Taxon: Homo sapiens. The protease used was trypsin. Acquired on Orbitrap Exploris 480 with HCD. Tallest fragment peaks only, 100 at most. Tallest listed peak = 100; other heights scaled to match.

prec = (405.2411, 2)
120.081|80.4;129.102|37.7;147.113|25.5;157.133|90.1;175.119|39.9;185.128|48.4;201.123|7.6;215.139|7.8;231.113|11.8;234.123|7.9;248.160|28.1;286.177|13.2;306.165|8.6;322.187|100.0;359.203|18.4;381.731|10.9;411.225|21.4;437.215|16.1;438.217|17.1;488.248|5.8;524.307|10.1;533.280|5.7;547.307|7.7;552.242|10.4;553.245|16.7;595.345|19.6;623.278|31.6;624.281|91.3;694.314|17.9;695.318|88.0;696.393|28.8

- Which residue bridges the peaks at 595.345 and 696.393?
  Between the peaks lies a gap of 101.048, matching threonine (T), for which the residue mass is 101.048.

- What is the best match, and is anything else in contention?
  - LTALYTK	99%

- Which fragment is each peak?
  129.102 [y1-H2O], 147.113 [y1], 215.139 [b2], 248.160 [y2], 286.177 [b3], 411.225 [y3], 524.307 [y4], 595.345 [y5], 696.393 [y6]